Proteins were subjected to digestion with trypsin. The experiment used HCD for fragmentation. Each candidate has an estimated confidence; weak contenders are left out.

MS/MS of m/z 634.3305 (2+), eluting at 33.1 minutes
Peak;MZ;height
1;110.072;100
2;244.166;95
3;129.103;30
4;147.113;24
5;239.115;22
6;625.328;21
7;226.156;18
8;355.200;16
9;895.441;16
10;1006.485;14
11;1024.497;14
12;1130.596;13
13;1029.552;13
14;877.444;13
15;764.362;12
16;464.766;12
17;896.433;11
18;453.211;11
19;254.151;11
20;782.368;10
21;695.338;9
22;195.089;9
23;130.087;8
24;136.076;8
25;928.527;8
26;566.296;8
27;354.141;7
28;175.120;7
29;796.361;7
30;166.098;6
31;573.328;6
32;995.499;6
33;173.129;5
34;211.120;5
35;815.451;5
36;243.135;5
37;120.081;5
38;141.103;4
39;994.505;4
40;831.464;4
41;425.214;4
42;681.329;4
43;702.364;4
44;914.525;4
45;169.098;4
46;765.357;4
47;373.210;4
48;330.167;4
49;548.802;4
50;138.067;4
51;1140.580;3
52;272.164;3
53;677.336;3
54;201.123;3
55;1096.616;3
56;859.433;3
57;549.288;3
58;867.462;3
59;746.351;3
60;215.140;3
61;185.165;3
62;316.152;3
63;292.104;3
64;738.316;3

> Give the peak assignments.
147.113: y1 +K, 244.166: y2 +P, 373.210: y3 +E, 573.328: y5 +SL, 702.364: y6 +E, 815.451: y7 +L, 914.525: y8 +V, 1029.552: y9 +D, 1130.596: y10 +T, 239.115: b2 +HT, 354.141: b3 +D, 453.211: b4 +V, 566.296: b5 +L, 695.338: b6 +E, 782.368: b7 +S, 1024.497: b9 +LE, 129.103: y1-H2O, 130.087: y1-NH3, 226.156: y2-H2O, 355.200: y3-H2O, 677.336: b6-H2O, 764.362: b7-H2O, 877.444: b8-H2O, 1006.485: b9-H2O, 211.120: a2, 425.214: a4, 625.328: p-H2O++, 173.129: int SL-CO, 201.123: int SL, 215.140: int LE-CO, 243.135: int LE, 316.152: int TDV, 330.167: int LES, 110.072: immonium H

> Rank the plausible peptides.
{"HTDVLESLEPK": "99%"}

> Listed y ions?
y1, y2, y3, y5, y6, y7, y8, y9 and y10.

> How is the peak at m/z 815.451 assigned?
m/z: 815.451 | Ion: y7 | Description: the last 7 residues (LESLEPK), charge 1+

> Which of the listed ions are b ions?
b2, b3, b4, b5, b6, b7 and b9.